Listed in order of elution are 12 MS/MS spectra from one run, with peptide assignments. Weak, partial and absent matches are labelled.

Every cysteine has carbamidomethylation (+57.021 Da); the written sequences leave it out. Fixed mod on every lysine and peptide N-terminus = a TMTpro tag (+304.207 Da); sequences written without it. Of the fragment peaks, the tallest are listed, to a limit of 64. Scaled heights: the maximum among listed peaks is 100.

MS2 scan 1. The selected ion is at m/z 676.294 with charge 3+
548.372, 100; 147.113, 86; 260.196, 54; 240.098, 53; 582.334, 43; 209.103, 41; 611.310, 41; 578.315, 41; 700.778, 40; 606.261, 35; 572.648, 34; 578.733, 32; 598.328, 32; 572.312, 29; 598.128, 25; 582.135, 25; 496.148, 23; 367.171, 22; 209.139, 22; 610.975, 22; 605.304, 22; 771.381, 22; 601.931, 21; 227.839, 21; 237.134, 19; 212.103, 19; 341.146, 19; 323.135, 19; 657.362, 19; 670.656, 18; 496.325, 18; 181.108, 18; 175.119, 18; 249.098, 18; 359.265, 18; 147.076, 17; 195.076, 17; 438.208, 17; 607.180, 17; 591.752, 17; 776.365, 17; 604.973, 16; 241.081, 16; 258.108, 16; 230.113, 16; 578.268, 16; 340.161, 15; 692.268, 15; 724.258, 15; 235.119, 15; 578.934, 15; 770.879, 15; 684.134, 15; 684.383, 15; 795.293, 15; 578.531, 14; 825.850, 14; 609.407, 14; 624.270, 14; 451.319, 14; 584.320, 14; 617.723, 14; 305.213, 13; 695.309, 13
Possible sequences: no reliable match

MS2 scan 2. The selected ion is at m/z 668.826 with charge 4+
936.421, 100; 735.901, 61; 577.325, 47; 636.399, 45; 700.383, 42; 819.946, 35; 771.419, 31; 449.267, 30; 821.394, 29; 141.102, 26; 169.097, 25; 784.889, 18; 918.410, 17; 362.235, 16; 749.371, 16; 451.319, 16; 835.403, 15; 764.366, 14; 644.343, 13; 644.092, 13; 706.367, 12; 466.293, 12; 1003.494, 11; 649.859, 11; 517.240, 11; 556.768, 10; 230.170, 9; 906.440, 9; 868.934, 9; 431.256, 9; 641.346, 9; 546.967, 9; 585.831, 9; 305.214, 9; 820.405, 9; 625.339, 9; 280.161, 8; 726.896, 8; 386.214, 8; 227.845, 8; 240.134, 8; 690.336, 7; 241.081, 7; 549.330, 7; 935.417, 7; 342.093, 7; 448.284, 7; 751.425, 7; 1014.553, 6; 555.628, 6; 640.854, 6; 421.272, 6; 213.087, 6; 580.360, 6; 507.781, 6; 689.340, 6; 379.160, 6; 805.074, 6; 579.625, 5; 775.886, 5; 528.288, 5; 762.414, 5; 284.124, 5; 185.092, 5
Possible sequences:
1) GSQEDDPAATQRPPS[+79.9663]N[+0.9840]GGAK - 90%
Annotation:
m/z 451.319: y1
m/z 636.399: y4
m/z 751.425: y5
m/z 556.768: y8²⁺
m/z 749.371: y11²⁺
m/z 784.889: y12²⁺
m/z 820.405: y13²⁺
m/z 868.934: y14²⁺
m/z 579.625: y14³⁺
m/z 362.235: b1
m/z 449.267: b2
m/z 577.325: b3
m/z 706.367: b4
m/z 821.394: b5
m/z 936.421: b6
m/z 1014.553: y8-H3PO4
m/z 507.781: y8-H3PO4²⁺
m/z 585.831: y9-H3PO4²⁺
m/z 649.859: y10-H3PO4²⁺
m/z 690.336: y10-NH3²⁺
m/z 700.383: y11-H3PO4²⁺
m/z 735.901: y12-H3PO4²⁺
m/z 775.886: y12-H2O²⁺
m/z 771.419: y13-H3PO4²⁺
m/z 819.946: y14-H3PO4²⁺
m/z 431.256: b2-H2O
m/z 689.340: b4-NH3
m/z 421.272: a2
m/z 549.330: a3
m/z 141.102: PA-CO internal
m/z 169.097: PA internal
m/z 185.092: DP-CO internal
m/z 213.087: DP internal
m/z 240.134: PAA internal
m/z 284.124: DPA internal
m/z 386.214: TQR internal
m/z 625.339: PAATQR internal
m/z 305.214: tag ion

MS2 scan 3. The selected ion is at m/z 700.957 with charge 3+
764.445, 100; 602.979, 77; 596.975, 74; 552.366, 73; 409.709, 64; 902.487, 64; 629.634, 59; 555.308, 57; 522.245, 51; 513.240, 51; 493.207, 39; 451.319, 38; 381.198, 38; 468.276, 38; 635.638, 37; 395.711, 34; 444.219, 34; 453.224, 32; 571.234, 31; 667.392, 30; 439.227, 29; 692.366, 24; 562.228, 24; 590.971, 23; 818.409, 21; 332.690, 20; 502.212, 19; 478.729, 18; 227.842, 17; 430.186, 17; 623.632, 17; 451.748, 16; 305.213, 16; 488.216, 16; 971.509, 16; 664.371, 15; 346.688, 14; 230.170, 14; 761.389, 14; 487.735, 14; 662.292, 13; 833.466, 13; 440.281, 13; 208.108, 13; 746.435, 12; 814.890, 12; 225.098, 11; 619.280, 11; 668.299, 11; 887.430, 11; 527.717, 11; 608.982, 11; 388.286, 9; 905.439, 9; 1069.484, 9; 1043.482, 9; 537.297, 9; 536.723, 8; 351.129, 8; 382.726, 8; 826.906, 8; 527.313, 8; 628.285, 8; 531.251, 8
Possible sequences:
1) YSHS[+79.9663]GSS[+79.9663]S[+79.9663]PDTK - 95%
Annotation:
m/z 451.319: y1
m/z 552.366: y2
m/z 667.392: y3
m/z 764.445: y4
m/z 382.726: y4²⁺
m/z 468.276: b1
m/z 555.308: b2
m/z 692.366: b3
m/z 346.688: b3²⁺
m/z 430.186: b4²⁺
m/z 502.212: b6²⁺
m/z 746.435: y4-H2O
m/z 833.466: y5-H3PO4
m/z 537.297: b2-H2O
m/z 761.389: b4-H3PO4
m/z 381.198: b4-H3PO4²⁺
m/z 818.409: b5-H3PO4
m/z 409.709: b5-H3PO4²⁺
m/z 905.439: b6-H3PO4
m/z 453.224: b6-H3PO4²⁺
m/z 493.207: b6-H2O²⁺
m/z 536.723: b7-H3PO4²⁺
m/z 440.281: a1
m/z 527.313: a2
m/z 664.371: a3
m/z 668.299: prec-H3PO4³⁺
m/z 225.098: SH internal
m/z 305.213: tag ion

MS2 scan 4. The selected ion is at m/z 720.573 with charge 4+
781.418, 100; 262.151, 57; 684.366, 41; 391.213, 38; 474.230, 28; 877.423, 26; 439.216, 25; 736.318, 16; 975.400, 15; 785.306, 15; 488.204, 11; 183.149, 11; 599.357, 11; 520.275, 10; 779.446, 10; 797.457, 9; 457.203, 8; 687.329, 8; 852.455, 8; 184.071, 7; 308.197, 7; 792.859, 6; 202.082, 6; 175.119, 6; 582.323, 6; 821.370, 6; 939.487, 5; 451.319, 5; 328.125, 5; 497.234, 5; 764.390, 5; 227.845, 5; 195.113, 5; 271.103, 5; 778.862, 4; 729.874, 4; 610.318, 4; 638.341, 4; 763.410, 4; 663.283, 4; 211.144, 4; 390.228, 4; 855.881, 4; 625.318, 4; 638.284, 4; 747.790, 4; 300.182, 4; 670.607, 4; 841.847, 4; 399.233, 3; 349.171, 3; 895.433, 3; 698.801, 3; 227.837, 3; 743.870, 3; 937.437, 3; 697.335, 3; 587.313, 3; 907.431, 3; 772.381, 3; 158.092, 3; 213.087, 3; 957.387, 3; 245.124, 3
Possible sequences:
1) S[+79.9663]RS[+79.9663]PT[+79.9663]PPSSAGLGSNSAPPIPDSR - 80%
2) S[+79.9663]RS[+79.9663]PTPPSS[+79.9663]AGLGSNSAPPIPDSR - 10%
3) S[+79.9663]RS[+79.9663]PTPPS[+79.9663]SAGLGSNSAPPIPDSR - 5%
These differ only in where the modification sits.
Annotation for the first candidate:
m/z 175.119: y1
m/z 262.151: y2
m/z 474.230: y4
m/z 587.313: y5
m/z 684.366: y6
m/z 781.418: y7
m/z 391.213: y7²⁺
m/z 852.455: y8
m/z 939.487: y9
m/z 785.306: b11²⁺
m/z 841.847: b12²⁺
m/z 158.092: y1-NH3
m/z 245.124: y2-NH3
m/z 457.203: y4-NH3
m/z 763.410: y7-H2O
m/z 764.390: y7-NH3
m/z 895.433: y19-NH3²⁺
m/z 697.335: b3-H3PO4
m/z 349.171: b3-H3PO4²⁺
m/z 975.400: b5-H3PO4
m/z 488.204: b5-H3PO4²⁺
m/z 747.790: b10-H2O²⁺
m/z 736.318: b11-H3PO4²⁺
m/z 792.859: b12-H3PO4²⁺
m/z 821.370: b13-H3PO4²⁺
m/z 183.149: PI-CO internal
m/z 184.071: SN-H2O internal
m/z 195.113: PP internal
m/z 202.082: SN internal
m/z 211.144: PI internal
m/z 213.087: PD internal
m/z 308.197: PPI internal
m/z 497.234: PPSSAG internal
m/z 520.275: PPIPD internal

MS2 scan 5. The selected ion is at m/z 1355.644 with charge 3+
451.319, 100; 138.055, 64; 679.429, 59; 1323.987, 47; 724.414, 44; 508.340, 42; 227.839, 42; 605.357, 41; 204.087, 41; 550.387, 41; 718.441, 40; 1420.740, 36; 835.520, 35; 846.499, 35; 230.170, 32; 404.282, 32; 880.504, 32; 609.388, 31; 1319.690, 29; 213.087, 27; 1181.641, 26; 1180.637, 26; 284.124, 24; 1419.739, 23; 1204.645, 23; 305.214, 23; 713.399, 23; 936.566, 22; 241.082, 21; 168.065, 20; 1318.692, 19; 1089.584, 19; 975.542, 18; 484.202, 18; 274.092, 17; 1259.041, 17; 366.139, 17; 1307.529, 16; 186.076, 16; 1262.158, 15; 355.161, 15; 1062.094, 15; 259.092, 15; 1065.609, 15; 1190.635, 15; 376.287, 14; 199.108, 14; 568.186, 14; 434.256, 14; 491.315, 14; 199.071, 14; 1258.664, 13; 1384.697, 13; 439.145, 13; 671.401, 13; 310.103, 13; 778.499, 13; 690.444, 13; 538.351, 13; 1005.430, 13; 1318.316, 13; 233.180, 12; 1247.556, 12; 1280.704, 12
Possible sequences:
1) VSNIQENTQTPTVQEES[+79.9663]EEEEVDETGVEVK - 60%
2) VSNIQENTQTPT[+79.9663]VQEESEEEEVDETGVEVK - 30%
3) VSNIQENTQT[+79.9663]PTVQEESEEEEVDETGVEVK - 5%
These differ only in where the modification sits.
Annotation for the first candidate:
m/z 451.319: y1
m/z 550.387: y2
m/z 679.429: y3
m/z 778.499: y4
m/z 835.520: y5
m/z 936.566: y6
m/z 1065.609: y7
m/z 1180.637: y8
m/z 404.282: b1
m/z 491.315: b2
m/z 605.357: b3
m/z 718.441: b4
m/z 846.499: b5
m/z 975.542: b6
m/z 1089.584: b7
m/z 1190.635: b8
m/z 1318.692: b9
m/z 1419.739: b10
m/z 376.287: a1
m/z 690.444: a4
m/z 305.214: tag ion
m/z 1181.641: y8 M+1
m/z 1319.690: b9 M+1
m/z 1420.740: b10 M+1

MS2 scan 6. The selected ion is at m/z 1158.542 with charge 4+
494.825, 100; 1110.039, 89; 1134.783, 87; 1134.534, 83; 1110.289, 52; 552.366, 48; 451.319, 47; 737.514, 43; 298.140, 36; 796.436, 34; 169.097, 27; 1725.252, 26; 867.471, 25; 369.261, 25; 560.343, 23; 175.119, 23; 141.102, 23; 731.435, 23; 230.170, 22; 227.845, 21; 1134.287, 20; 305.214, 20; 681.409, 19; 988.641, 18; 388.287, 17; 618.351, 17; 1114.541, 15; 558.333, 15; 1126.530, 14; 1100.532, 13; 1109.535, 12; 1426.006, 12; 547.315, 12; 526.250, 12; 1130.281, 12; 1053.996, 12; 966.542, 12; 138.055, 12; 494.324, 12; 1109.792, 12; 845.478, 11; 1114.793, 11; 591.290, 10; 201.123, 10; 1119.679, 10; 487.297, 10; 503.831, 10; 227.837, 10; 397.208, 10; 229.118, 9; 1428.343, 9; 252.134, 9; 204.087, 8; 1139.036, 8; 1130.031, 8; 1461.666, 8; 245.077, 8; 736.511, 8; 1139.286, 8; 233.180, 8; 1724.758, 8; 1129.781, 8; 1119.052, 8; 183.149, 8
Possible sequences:
1) NQALNS[+79.9663]TNGELNADDPTAGHS[+79.9663]NAPITAPAEVEVADETK at M+1 - 25%
2) NQALNS[+79.9663]TNGELNADDPTAGHSNAPIT[+79.9663]APAEVEVADETK at M+1 - 15%
3) NQALNS[+79.9663]T[+79.9663]NGELNADDPTAGHSNAPITAPAEVEVADETK at M+1 - 15%
4) NQALNS[+79.9663]TNGELNADDPT[+79.9663]AGHSNAPITAPAEVEVADETK at M+1 - 10%
These differ only in where the modification sits.
Annotation for the first candidate:
m/z 451.319: y1
m/z 552.366: y2
m/z 681.409: y3
m/z 796.436: y4
m/z 867.471: y5
m/z 966.542: y6
m/z 547.315: b2
m/z 618.351: b3
m/z 731.435: b4
m/z 845.478: b5
m/z 305.214: tag ion

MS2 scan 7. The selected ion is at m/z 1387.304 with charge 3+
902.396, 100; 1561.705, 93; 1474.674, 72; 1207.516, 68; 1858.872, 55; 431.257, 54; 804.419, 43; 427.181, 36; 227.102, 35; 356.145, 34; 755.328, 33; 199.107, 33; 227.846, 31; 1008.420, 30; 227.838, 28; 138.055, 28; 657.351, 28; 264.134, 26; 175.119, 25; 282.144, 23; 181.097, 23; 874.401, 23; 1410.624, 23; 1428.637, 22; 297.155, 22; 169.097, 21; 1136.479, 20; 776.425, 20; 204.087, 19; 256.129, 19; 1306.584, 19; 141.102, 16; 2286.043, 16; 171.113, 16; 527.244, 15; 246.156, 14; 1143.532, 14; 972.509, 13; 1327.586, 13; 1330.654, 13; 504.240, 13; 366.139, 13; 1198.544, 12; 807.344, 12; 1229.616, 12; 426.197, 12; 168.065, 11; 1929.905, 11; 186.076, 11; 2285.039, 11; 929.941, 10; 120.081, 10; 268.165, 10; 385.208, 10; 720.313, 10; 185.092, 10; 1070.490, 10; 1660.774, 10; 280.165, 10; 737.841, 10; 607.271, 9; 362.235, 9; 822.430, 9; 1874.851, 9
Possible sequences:
1) GS[+79.9663]PEFPAQETPTTFPEEAPTVSPAVAQSNSSEEEAR at M+1 - 99%
Annotation:
m/z 175.119: y1
m/z 246.156: y2
m/z 504.240: y4
m/z 720.313: y6
m/z 807.344: y7
m/z 1008.420: y9
m/z 1136.479: y10
m/z 1207.516: y11
m/z 1306.584: y12
m/z 1474.674: y14
m/z 737.841: y14²⁺
m/z 1561.705: y15
m/z 1660.774: y16
m/z 1858.872: y18
m/z 929.941: y18²⁺
m/z 1929.905: y19
m/z 2285.039: y22
m/z 362.235: b1
m/z 755.328: b4
m/z 902.396: b5
m/z 1070.490: b7
m/z 1198.544: b8
m/z 1327.586: b9
m/z 1428.637: b10
m/z 1874.851: b14
m/z 431.257: b2-H3PO4
m/z 657.351: b4-H3PO4
m/z 804.419: b5-H3PO4
m/z 972.509: b7-H3PO4
m/z 1229.616: b9-H3PO4
m/z 1330.654: b10-H3PO4
m/z 1410.624: b10-H2O
m/z 874.401: a5
m/z 141.102: PA-CO internal
m/z 169.097: PA internal
m/z 171.113: AV internal
m/z 181.097: TP-H2O internal
m/z 185.092: SP internal
m/z 199.107: TP internal
m/z 227.102: PE internal
m/z 256.129: SPA internal
m/z 268.165: PAV internal
m/z 297.155: PAQ internal
m/z 356.145: PEE internal
m/z 385.208: PTVS internal
m/z 426.197: PAQE internal
m/z 427.181: PEEA internal
m/z 527.244: PAQET internal
m/z 120.081: immonium F
m/z 2286.043: y22 M+1

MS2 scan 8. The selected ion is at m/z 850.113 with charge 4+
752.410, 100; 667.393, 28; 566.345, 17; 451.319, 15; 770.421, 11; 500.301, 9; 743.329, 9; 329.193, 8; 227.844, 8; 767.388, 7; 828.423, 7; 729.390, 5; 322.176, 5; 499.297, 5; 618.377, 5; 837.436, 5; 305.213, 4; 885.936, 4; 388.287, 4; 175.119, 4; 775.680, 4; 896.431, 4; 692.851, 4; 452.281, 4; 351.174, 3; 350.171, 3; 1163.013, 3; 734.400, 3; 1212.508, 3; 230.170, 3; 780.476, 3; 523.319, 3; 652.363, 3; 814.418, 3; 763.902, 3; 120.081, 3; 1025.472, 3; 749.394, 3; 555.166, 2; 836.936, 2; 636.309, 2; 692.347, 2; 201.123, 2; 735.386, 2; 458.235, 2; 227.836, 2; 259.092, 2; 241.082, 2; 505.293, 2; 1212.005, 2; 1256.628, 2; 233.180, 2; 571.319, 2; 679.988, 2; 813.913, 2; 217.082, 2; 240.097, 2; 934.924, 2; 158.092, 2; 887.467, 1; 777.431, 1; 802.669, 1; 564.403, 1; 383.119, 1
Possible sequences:
1) FAEDEEKS[+79.9663]ENS[+79.9663]S[+79.9663]EDGDITDK - 98%
Annotation:
m/z 451.319: y1
m/z 566.345: y2
m/z 667.393: y3
m/z 780.476: y4
m/z 452.281: b1
m/z 523.319: b2
m/z 652.363: b3
m/z 767.388: b4
m/z 896.431: b5
m/z 1025.472: b6
m/z 729.390: b7²⁺
m/z 763.902: b8-H3PO4²⁺
m/z 828.423: b9-H3PO4²⁺
m/z 120.081: immonium F
m/z 305.213: tag ion

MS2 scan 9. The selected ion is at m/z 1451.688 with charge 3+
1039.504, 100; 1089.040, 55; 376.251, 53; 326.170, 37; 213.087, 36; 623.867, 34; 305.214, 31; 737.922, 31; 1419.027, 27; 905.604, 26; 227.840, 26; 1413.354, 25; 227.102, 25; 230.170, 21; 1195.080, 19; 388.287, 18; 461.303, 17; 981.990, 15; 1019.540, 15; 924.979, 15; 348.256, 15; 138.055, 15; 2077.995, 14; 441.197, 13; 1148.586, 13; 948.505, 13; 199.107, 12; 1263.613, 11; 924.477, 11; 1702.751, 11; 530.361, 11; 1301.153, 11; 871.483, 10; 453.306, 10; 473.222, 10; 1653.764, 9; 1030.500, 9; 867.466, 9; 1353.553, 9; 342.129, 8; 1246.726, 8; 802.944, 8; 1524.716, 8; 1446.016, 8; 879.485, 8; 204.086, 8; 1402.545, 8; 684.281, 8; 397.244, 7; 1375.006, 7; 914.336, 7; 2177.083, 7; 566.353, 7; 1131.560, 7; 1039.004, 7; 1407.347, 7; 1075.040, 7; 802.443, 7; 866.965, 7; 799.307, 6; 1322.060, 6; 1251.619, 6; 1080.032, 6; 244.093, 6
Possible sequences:
1) APKPEDIDEEDDDVPDLVENFDEAS[+79.9663]KNEAN at M+1 - 98%
Annotation:
m/z 879.485: y5
m/z 376.251: b1
m/z 905.604: b3
m/z 453.306: b3²⁺
m/z 566.353: b5²⁺
m/z 1246.726: b6
m/z 623.867: b6²⁺
m/z 737.922: b8²⁺
m/z 802.443: b9²⁺
m/z 866.965: b10²⁺
m/z 924.477: b11²⁺
m/z 981.990: b12²⁺
m/z 2077.995: b13
m/z 1039.504: b13²⁺
m/z 2177.083: b14
m/z 1089.040: b14²⁺
m/z 1195.080: b16²⁺
m/z 1251.619: b17²⁺
m/z 1301.153: b18²⁺
m/z 948.505: y6-H3PO4
m/z 1019.540: y7-H3PO4
m/z 1148.586: y8-H3PO4
m/z 1263.613: y9-H3PO4
m/z 1524.716: y11-H3PO4
m/z 1030.500: b13-H2O²⁺
m/z 1080.032: b14-H2O²⁺
m/z 348.256: a1
m/z 199.107: PE-CO internal
m/z 213.087: PD internal
m/z 227.102: PE internal
m/z 244.093: EN internal
m/z 326.170: PDL internal
m/z 342.129: PED internal
m/z 530.361: PK internal
m/z 871.483: PKPED internal
m/z 305.214: tag ion
m/z 802.944: b9²⁺ M+1
m/z 867.466: b10²⁺ M+1
m/z 924.979: b11²⁺ M+1

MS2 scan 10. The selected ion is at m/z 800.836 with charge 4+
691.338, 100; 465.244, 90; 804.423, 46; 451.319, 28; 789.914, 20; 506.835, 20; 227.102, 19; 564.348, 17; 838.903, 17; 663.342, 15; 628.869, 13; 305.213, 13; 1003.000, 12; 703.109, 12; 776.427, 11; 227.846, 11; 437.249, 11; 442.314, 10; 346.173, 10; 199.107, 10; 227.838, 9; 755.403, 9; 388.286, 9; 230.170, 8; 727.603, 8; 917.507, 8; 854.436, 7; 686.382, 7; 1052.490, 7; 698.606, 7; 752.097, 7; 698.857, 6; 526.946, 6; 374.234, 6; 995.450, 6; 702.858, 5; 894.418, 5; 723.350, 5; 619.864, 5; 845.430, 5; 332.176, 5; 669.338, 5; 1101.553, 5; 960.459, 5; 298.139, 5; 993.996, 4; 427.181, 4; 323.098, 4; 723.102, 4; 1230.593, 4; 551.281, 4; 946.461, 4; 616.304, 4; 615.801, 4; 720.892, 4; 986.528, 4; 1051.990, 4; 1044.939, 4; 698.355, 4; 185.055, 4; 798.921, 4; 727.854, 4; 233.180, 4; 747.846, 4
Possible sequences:
1) CPEILS[+79.9663]DES[+79.9663]S[+79.9663]S[+79.9663]DEDEKK - 98%
Annotation:
m/z 451.319: y1
m/z 442.314: y2²⁺
m/z 506.835: y3²⁺
m/z 564.348: y4²⁺
m/z 628.869: y5²⁺
m/z 686.382: y6²⁺
m/z 465.244: b1
m/z 691.338: b3
m/z 804.423: b4
m/z 917.507: b5
m/z 619.864: y5-H2O²⁺
m/z 720.892: y7-H3PO4²⁺
m/z 986.528: b6-H3PO4
m/z 1101.553: b7-H3PO4
m/z 1230.593: b8-H3PO4
m/z 437.249: a1
m/z 663.342: a3
m/z 776.427: a4
m/z 199.107: PE-CO internal
m/z 227.102: PE internal
m/z 305.213: tag ion

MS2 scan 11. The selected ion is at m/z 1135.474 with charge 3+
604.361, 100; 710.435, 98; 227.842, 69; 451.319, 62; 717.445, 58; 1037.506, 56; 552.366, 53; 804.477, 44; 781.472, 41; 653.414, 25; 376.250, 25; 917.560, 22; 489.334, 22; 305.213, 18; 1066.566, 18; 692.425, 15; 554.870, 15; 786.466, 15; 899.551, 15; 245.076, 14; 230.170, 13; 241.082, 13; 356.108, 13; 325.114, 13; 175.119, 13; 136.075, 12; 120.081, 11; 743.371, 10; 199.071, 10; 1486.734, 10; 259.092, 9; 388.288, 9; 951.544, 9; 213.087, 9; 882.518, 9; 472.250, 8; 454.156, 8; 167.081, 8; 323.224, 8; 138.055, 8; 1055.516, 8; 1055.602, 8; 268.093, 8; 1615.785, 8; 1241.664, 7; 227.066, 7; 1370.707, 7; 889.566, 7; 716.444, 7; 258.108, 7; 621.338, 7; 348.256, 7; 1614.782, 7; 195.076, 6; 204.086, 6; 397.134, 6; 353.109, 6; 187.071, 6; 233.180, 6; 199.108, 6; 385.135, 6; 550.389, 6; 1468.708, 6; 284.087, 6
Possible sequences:
1) ALDISLS[+79.9663]S[+79.9663]GEEDEGDEEDS[+79.9663]TAGTTK - 90%
Annotation:
m/z 451.319: y1
m/z 552.366: y2
m/z 653.414: y3
m/z 710.435: y4
m/z 781.472: y5
m/z 882.518: y6
m/z 376.250: b1
m/z 489.334: b2
m/z 604.361: b3
m/z 717.445: b4
m/z 804.477: b5
m/z 917.560: b6
m/z 692.425: y4-H2O
m/z 951.544: y7-H3PO4
m/z 786.466: b5-H2O
m/z 899.551: b6-H2O
m/z 348.256: a1
m/z 889.566: a6
m/z 187.071: GE internal
m/z 227.066: ED-H2O internal
m/z 241.082: EE-H2O internal
m/z 245.076: ED internal
m/z 259.092: EE internal
m/z 305.213: tag ion

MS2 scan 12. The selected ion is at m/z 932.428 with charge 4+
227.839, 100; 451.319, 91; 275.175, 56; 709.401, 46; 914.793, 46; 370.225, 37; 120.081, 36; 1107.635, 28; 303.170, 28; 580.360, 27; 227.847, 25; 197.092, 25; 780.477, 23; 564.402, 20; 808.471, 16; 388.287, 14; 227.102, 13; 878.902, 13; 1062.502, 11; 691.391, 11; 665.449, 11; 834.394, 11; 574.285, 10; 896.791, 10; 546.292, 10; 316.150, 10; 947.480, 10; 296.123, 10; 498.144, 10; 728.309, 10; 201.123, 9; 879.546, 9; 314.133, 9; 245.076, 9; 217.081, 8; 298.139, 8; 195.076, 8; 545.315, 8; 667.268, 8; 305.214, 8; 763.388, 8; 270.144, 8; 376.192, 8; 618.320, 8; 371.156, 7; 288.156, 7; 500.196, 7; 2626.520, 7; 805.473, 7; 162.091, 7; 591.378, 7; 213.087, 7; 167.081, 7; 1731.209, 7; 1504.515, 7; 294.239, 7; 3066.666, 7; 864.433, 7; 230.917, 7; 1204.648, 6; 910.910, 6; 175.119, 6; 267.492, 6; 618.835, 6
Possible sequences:
1) DSQQTLINIPS[+79.9663]LNDS[+79.9663]DSEIEDISEIESNR at M+1 - 30%
2) DSQQTLINIPS[+79.9663]LNDSDS[+79.9663]EIEDISEIESNR at M+1 - 25%
3) DSQQTLINIPSLNDS[+79.9663]DS[+79.9663]EIEDISEIESNR at M+1 - 20%
These differ only in where the modification sits.
Annotation for the first candidate:
m/z 175.119: y1
m/z 376.192: y3
m/z 618.320: y5
m/z 834.394: y7
m/z 947.480: y8
m/z 1062.502: y9
m/z 763.388: b4
m/z 864.433: b5
m/z 1204.648: b8
m/z 305.214: tag ion

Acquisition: The biological material was derived from Homo sapiens. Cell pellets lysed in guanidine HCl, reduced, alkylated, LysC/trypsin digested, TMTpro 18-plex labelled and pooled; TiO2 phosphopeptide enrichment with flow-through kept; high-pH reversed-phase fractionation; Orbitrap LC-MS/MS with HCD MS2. Sample conditions: method: TMTpro 18-plex, Orbitrap HCD MS2. enzyme=trypsin. Fragmentation type: HCD.